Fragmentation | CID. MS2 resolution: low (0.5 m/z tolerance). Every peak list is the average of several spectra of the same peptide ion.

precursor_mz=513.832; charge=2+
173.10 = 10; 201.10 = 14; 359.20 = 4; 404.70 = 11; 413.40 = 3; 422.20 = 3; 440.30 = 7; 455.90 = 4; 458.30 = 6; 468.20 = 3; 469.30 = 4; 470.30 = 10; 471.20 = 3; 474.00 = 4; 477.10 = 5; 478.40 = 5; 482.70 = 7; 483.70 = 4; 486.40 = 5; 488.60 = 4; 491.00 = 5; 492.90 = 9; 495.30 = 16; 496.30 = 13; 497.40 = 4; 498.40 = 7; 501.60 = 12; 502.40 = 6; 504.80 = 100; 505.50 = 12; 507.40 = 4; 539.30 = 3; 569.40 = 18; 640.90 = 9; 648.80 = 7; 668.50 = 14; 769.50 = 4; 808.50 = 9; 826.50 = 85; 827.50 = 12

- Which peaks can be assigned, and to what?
  470.30 [y4]; 569.40 [y5 +V]; 668.50 [y6 +V]; 769.50 [y7 +T]; 826.50 [y8 +G]; 201.10 [b2 +TV]; 359.20 [b4 +GT]; 458.30 [b5 +V]; 808.50 [y8-H2O]; 440.30 [b5-H2O]; 539.30 [b6-H2O]; 173.10 [a2]; 504.80 [precursor-H2O 2+]; 471.20 [y4 M+1]; 827.50 [y8 M+1]

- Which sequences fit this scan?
  TVGTVVPILK (confidence 99%)